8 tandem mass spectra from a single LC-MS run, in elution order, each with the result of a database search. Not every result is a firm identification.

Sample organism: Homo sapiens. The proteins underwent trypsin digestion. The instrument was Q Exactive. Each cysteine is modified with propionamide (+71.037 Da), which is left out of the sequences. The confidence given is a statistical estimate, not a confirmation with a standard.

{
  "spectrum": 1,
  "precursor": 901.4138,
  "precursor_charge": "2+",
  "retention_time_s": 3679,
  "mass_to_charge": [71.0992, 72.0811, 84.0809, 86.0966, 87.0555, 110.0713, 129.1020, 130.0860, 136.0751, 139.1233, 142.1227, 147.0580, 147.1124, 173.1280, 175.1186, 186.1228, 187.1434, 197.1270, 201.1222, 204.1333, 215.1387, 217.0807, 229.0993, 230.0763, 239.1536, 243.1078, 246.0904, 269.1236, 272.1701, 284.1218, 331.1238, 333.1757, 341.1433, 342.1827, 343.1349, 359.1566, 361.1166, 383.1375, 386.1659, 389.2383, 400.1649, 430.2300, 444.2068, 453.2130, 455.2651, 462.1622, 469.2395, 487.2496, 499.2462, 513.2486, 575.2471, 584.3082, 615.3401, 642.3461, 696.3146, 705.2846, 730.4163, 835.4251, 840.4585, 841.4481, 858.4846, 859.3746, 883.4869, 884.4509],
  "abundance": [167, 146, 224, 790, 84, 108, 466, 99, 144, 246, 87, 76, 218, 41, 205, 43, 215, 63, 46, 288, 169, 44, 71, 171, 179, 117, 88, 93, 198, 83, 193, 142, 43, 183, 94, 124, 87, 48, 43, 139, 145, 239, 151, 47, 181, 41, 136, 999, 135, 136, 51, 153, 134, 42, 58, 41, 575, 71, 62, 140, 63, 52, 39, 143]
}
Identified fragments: 147.1124 -> y1 | 204.1333 -> y2 | 333.1757 -> y3 | 487.2496 -> y5 | 615.3401 -> y6 | 835.4251 -> y8 | 215.1387 -> b2 | 444.2068 -> b4 | 575.2471 -> b5 | 129.1020 -> y1-H2O | 130.0860 -> y1-NH3 | 186.1228 -> y2-H2O | 469.2395 -> y5-H2O | 197.1270 -> b2-H2O | 705.2846 -> b6-NH3 | 187.1434 -> a2 | 284.1218 -> internal PGE | 331.1238 -> internal TDN | 341.1433 -> internal PGEG | 361.1166 -> internal DNM | 462.1622 -> internal TDNM | 84.0809 -> imm(K-NH3) | 86.0966 -> imm(L/I) | 87.0555 -> imm(N) | 136.0751 -> imm(Y)
Top candidate: ITDNMFCAGYKPGEGK (secure, 99%)

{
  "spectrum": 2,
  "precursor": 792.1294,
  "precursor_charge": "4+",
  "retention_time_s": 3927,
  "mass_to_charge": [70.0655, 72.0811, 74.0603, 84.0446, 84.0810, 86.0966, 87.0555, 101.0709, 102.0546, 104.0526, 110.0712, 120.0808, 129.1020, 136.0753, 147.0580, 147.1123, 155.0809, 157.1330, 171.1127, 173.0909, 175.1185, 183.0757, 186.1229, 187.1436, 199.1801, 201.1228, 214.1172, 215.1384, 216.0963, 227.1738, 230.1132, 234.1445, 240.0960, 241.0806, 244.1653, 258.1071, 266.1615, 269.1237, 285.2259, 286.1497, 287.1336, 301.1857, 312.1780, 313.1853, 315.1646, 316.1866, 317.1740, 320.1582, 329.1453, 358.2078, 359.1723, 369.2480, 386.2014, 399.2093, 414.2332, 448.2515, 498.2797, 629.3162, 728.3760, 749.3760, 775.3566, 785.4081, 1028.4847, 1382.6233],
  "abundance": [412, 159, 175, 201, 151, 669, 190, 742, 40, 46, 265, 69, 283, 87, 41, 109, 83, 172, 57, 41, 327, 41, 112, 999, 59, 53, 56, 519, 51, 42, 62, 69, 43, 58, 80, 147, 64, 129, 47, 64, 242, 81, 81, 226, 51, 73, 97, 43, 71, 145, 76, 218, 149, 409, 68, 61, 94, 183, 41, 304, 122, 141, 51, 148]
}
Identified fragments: 147.1123 -> y1 | 74.0603 -> y1²⁺ | 244.1653 -> y2 | 301.1857 -> y3 | 448.2515 -> y4 | 215.1384 -> b2 | 316.1866 -> b3 | 129.1020 -> y1-H2O | 187.1436 -> a2 | 70.0655 -> imm(P) | 84.0446 -> imm(E-H2O) | 84.0810 -> imm(K-NH3) | 86.0966 -> imm(L/I) | 101.0709 -> imm(Q) | 102.0546 -> imm(E) | 110.0712 -> imm(H) | 120.0808 -> imm(F) | 136.0753 -> imm(Y)
Top candidate: TLTPGGHAEHDGQPYCHKPCYGILFGPK (uncertain, 60%)

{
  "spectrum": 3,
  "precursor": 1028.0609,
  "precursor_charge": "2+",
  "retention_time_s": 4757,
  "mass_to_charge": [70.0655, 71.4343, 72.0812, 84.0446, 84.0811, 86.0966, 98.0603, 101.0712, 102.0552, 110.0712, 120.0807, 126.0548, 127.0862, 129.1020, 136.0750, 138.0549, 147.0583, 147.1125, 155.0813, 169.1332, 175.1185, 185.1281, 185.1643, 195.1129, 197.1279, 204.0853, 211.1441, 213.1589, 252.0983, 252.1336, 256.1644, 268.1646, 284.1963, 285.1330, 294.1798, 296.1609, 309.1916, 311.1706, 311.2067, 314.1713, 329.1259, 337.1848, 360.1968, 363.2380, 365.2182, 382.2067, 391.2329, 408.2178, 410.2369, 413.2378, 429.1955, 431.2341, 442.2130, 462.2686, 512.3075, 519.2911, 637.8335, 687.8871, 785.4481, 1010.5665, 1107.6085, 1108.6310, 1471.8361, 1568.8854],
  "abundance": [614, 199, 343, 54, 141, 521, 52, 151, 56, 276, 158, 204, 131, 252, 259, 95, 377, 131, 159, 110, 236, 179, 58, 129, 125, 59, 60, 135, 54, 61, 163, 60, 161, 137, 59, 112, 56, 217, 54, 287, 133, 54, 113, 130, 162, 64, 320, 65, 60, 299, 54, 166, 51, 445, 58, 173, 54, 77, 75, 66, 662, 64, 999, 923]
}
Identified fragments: 175.1185 -> y1 | 360.1968 -> y4 | 431.2341 -> y5 | 1010.5665 -> y12 | 1107.6085 -> y13 | 687.8871 -> y16²⁺ | 1471.8361 -> y17 | 1568.8854 -> y18 | 185.1281 -> b2 | 256.1644 -> b3 | 127.0862 -> internal GP-CO | 155.0813 -> internal GP | 169.1332 -> internal PV-CO | 195.1129 -> internal PP | 197.1279 -> internal PV | 252.1336 -> internal GPP | 268.1646 -> internal PVA | 294.1798 -> internal PPV | 329.1259 -> internal CGP | 337.1848 -> internal APPA | 365.2182 -> internal PPVA | 391.2329 -> internal PPPV | 410.2369 -> internal PAAVA | 462.2686 -> internal PPPVA | 70.0655 -> imm(P) | 72.0812 -> imm(V) | 86.0966 -> imm(L/I)
Top candidate: LAACGPPPVAPPAAVAAVAGGAR (probable, 90%)

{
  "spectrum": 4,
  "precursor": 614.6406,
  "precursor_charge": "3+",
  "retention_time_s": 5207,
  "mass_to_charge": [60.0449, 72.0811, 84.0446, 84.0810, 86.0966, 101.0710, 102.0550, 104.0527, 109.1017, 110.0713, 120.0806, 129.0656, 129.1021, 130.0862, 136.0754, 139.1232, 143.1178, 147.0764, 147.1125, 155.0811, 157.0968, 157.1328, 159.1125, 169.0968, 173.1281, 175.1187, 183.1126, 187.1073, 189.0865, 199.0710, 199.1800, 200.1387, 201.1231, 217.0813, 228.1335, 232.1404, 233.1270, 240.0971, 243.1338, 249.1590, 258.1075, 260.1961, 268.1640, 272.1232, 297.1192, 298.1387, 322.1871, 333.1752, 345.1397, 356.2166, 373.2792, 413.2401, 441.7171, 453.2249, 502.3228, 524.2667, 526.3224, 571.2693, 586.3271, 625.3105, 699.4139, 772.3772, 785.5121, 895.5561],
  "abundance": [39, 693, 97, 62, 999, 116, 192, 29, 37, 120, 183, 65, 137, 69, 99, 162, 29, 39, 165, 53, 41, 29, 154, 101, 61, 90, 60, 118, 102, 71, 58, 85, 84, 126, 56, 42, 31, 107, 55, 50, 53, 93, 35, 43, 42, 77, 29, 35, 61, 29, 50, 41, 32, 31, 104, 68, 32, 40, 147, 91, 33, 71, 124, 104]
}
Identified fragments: 147.1125 -> y1 | 260.1961 -> y2 | 586.3271 -> y4 | 129.1021 -> y1-H2O | 130.0862 -> y1-NH3 | 60.0449 -> imm(S) | 84.0446 -> imm(E-H2O) | 84.0810 -> imm(K-NH3) | 86.0966 -> imm(L/I) | 102.0550 -> imm(E) | 120.0806 -> imm(F) | 136.0754 -> imm(Y)
Top candidate: TFPNSEANPLNAYYLK (uncertain, 60%)

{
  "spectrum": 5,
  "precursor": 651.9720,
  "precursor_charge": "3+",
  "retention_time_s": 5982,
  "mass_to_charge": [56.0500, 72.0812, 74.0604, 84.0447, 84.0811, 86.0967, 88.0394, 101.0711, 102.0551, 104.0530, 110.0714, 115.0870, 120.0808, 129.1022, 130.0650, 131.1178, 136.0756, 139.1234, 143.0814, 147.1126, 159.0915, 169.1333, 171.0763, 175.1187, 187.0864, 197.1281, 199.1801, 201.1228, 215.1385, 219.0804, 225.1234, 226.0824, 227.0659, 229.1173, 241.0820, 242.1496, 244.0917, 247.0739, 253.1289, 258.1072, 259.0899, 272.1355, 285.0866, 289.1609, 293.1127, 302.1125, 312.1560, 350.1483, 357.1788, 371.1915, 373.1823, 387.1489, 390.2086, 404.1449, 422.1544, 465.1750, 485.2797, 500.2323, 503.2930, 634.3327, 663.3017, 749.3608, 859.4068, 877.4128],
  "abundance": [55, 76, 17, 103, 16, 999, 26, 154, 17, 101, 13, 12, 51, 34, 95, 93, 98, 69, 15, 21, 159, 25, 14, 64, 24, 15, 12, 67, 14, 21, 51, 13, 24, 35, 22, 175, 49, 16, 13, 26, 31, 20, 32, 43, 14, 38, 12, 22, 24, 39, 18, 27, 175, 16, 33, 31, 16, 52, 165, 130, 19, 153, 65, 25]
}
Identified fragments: 175.1187 -> y1 | 289.1609 -> y2 | 390.2086 -> y3 | 503.2930 -> y4 | 634.3327 -> y5 | 749.3608 -> y6 | 877.4128 -> y7 | 242.1496 -> b2 | 371.1915 -> b3 | 500.2323 -> b4 | 663.3017 -> b5 | 272.1355 -> y2-NH3 | 373.1823 -> y3-NH3 | 485.2797 -> y4-H2O | 859.4068 -> y7-H2O | 225.1234 -> b2-NH3 | 197.1281 -> internal LT-H2O | 201.1228 -> internal DL-CO | 215.1385 -> internal LT | 219.0804 -> internal DM-CO | 229.1173 -> internal DL | 241.0820 -> internal EE-H2O | 244.0917 -> internal QD | 247.0739 -> internal DM | 258.1072 -> internal QE | 259.0899 -> internal EE | 293.1127 -> internal EY | 302.1125 -> internal WD | 350.1483 -> internal YW | 357.1788 -> internal DLQ | 387.1489 -> internal QEE | 404.1449 -> internal EEY-H2O | 422.1544 -> internal EEY | 465.1750 -> internal YWD | 74.0604 -> imm(T) | 84.0447 -> imm(E-H2O) | 86.0967 -> imm(L/I) | 88.0394 -> imm(D) | 101.0711 -> imm(Q) | 102.0551 -> imm(E) | 104.0530 -> imm(M) | 136.0756 -> imm(Y) | 159.0915 -> imm(W)
Top candidate: LQEEYWDLQDMLTNR (secure, 99%)

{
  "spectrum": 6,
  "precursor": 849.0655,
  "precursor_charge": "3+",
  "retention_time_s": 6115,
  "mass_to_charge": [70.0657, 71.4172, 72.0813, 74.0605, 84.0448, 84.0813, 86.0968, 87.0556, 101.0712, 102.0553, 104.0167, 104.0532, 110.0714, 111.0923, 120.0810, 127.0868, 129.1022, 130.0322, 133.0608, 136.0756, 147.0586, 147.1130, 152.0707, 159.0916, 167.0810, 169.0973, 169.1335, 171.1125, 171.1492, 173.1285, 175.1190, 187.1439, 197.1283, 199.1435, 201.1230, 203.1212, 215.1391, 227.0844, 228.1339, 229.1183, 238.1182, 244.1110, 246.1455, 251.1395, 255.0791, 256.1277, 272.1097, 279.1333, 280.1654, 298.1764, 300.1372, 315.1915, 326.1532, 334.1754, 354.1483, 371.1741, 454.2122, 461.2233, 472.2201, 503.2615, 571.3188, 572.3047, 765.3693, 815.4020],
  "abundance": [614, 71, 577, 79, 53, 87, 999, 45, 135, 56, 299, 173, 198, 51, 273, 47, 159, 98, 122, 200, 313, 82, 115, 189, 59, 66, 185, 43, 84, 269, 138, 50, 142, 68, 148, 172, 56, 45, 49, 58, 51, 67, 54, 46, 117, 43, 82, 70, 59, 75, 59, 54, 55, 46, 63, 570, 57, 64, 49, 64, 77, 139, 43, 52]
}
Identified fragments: 175.1190 -> y1 | 765.3693 -> y12²⁺ | 272.1097 -> b2 | 371.1741 -> b3 | 472.2201 -> b4 | 454.2122 -> b4-H2O | 147.0586 -> a1 | 244.1110 -> a2 | 169.1335 -> internal PV-CO | 173.1285 -> internal VT-CO | 197.1283 -> internal PV | 201.1230 -> internal VT | 229.1183 -> internal DL | 280.1654 -> internal PVT-H2O | 298.1764 -> internal PVT | 70.0657 -> imm(P) | 72.0813 -> imm(V) | 74.0605 -> imm(T) | 84.0448 -> imm(E-H2O) | 86.0968 -> imm(L/I) | 101.0712 -> imm(Q) | 102.0553 -> imm(E) | 104.0532 -> imm(M) | 110.0714 -> imm(H) | 120.0810 -> imm(F)
Top candidate: CPVTVCGDVHGQFHDLMELFR (probable, 90%)

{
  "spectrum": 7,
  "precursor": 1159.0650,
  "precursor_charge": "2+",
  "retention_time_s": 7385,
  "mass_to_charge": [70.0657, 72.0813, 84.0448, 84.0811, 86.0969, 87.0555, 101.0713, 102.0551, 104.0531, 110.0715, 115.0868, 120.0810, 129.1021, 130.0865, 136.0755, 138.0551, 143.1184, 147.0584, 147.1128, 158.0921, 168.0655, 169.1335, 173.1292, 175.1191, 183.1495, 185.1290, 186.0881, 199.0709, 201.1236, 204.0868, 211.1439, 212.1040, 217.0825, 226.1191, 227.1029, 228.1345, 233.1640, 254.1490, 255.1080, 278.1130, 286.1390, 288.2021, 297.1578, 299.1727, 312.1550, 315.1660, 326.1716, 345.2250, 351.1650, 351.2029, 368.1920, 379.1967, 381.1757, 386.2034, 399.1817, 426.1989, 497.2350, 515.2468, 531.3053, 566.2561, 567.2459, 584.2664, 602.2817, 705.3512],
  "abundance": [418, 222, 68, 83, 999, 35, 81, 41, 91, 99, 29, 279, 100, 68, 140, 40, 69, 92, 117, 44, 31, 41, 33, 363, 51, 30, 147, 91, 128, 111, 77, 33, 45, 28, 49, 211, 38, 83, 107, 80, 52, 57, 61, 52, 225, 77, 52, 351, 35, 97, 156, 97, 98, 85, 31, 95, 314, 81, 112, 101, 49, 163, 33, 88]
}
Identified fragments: 175.1191 -> y1 | 288.2021 -> y2 | 345.2250 -> y3 | 531.3053 -> y4 | 705.3512 -> y5 | 217.0825 -> b2 | 515.2468 -> b5 | 602.2817 -> b6 | 158.0921 -> y1-NH3 | 199.0709 -> b2-H2O | 312.1550 -> b3-H2O | 426.1989 -> b4-H2O | 497.2350 -> b5-H2O | 584.2664 -> b6-H2O | 102.0551 -> a1 | 173.1292 -> internal SL-CO | 185.1290 -> internal AI | 186.0881 -> internal NA | 201.1236 -> internal SL | 228.1345 -> internal LN | 286.1390 -> internal VDA | 297.1578 -> internal SLN-H2O | 299.1727 -> internal LNA | 315.1660 -> internal SLN | 386.2034 -> internal SLNA | 72.0813 -> imm(V) | 84.0448 -> imm(E-H2O) | 86.0969 -> imm(L/I) | 87.0555 -> imm(N) | 101.0713 -> imm(Q)
Top candidate: ESLNASIVDAINQAADCWGIR (probable, 90%)

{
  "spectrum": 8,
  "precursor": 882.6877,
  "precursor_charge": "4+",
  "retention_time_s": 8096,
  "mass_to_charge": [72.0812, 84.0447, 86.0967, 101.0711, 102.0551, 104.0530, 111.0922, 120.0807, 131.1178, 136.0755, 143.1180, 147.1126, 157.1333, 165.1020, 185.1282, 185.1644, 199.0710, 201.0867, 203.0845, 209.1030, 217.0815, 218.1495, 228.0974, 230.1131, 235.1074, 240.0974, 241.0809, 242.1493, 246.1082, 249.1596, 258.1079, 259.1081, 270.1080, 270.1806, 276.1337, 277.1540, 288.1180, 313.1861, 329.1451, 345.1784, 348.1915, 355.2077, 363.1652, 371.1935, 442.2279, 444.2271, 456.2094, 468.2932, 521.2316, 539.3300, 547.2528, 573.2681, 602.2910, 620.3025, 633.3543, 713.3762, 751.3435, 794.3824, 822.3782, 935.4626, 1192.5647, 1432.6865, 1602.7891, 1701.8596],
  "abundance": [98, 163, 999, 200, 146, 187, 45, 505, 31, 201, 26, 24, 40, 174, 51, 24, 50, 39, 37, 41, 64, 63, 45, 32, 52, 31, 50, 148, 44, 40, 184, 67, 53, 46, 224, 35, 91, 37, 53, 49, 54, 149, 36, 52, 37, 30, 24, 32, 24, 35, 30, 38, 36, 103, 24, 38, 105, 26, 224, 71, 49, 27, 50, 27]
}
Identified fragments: 147.1126 -> y1 | 218.1495 -> y2 | 355.2077 -> y3 | 468.2932 -> y4 | 539.3300 -> y5 | 713.3762 -> y6 | 1432.6865 -> y12 | 1602.7891 -> y14 | 1701.8596 -> y15 | 276.1337 -> b2 | 363.1652 -> b3 | 521.2316 -> b5 | 620.3025 -> b6 | 751.3435 -> b7 | 822.3782 -> b8 | 935.4626 -> b9 | 1192.5647 -> b11 | 259.1081 -> b2-NH3 | 602.2910 -> b6-H2O | 794.3824 -> a8 | 157.1333 -> internal AL-CO | 185.1282 -> internal AL | 199.0710 -> internal SE-H2O | 201.0867 -> internal EA | 203.0845 -> internal MA | 209.1030 -> internal HA | 217.0815 -> internal SE | 228.0974 -> internal SSA-H2O | 230.1131 -> internal QE-CO | 235.1074 -> internal AY | 240.0974 -> internal QE-H2O | 242.1493 -> internal LQ | 246.1082 -> internal SSA | 249.1596 -> internal YL-CO | 258.1079 -> internal QE | 270.1080 -> internal EAS-H2O | 270.1806 -> internal LVG | 277.1540 -> internal YL | 288.1180 -> internal EAS | 313.1861 -> internal ALQ | 329.1451 -> internal QEA | 345.1784 -> internal SSAV | 348.1915 -> internal AYL | 371.1935 -> internal LQE | 442.2279 -> internal ALQE | 444.2271 -> internal MALQ | 72.0812 -> imm(V) | 84.0447 -> imm(E-H2O) | 86.0967 -> imm(L/I) | 101.0711 -> imm(Q) | 102.0551 -> imm(E) | 104.0530 -> imm(M) | 120.0807 -> imm(F) | 136.0755 -> imm(Y)
Top candidate: FQSSAVMALQEASEAYLVGLFEDTNLCAIHAK (secure, 99%)